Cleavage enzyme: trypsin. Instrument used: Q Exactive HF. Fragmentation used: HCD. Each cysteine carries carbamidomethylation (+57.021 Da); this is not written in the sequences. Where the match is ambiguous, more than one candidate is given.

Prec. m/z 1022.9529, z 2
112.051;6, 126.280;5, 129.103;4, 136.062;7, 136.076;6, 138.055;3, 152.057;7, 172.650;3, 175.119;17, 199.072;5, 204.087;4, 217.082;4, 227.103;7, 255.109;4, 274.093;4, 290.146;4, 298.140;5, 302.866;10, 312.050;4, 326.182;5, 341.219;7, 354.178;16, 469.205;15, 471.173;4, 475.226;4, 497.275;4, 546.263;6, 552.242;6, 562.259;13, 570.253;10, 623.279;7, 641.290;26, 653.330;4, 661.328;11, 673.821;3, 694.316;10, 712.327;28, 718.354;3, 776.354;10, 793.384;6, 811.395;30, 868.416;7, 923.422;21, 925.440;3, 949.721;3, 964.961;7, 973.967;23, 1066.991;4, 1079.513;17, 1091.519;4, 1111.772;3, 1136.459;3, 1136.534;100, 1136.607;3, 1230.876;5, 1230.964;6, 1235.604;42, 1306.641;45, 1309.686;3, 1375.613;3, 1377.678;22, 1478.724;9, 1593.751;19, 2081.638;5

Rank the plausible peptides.
GT(+79.97)GGVDTAAVGGVFDVSNADR (firm)

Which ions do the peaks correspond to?
175.12,y1
199.07,internal DT-H2O
217.08,internal DT
255.11,b4-H3PO4
290.15,y2
354.18,b5-H3PO4
469.21,b6-H3PO4
475.23,y4
562.26,y5
570.25,b7-H3PO4
641.29,b8-H3PO4
661.33,y6
712.33,b9-H3PO4
776.35,y7
811.40,b10-H3PO4
868.42,b11-H3PO4
923.42,y8
925.44,b12-H3PO4
973.97,p-H3PO4++
1079.51,y10
1136.53,y11
1235.60,y12
1306.64,y13
1377.68,y14
1478.72,y15
1593.75,y16

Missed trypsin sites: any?
Missed cleavages: none.

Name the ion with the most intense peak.
That peak, m/z 1136.534, is y11: the last 11 residues (GGVFDVSNADR), charge 1+.